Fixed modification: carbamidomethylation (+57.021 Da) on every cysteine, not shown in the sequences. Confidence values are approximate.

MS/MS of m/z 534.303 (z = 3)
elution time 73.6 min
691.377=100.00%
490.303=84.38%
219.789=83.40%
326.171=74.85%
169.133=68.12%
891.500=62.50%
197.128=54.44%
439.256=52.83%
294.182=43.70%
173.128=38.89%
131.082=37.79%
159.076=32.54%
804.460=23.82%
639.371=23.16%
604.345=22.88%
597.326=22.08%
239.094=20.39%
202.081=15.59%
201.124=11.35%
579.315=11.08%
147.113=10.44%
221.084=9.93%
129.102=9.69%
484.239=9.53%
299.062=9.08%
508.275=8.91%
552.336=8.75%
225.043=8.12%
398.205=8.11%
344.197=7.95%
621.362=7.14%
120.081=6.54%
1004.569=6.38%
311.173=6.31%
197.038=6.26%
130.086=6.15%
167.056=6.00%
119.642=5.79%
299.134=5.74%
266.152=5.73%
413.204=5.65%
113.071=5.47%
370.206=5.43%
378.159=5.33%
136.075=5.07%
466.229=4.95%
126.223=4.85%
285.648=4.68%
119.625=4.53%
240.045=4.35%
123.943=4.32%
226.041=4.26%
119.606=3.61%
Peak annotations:
120.081: F immonium
129.102: y1-H2O
130.086: y1-NH3
131.082: a2
147.113: y1
159.076: b2
173.128: internal LS-CO
197.128: y3 2+
201.124: internal LS
202.081: internal SN
294.182: y2
299.134: internal SNP
311.173: internal NPV
326.171: internal PVE
344.197: internal PVF
398.205: internal SNPV
413.204: internal SPVE
439.256: internal PVEL
466.229: b5-H2O
484.239: b5
490.303: y4
552.336: internal PVELL
579.315: b6-H2O
597.326: b6
604.345: y5
639.371: internal PVELLS
691.377: y6
804.460: y7
891.500: y8
1004.569: y9
Proposed sequence: ASPVELLSLSNPVFK
Confidence in the match: high, 99%
Chemical formula: C74H121N17O22
Matched intensity: 74%
Bonds covered: 11 of 14
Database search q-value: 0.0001
Neutral mass: 1599.887 Da

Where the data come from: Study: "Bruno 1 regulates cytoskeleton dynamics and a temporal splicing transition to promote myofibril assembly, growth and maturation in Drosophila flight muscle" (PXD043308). The sample was sourced from Drosophila melanogaster. Experimental condition: material: flight muscle. Enzyme: trypsin. Fragment spectra were generated by HCD and measured on Q Exactive HF.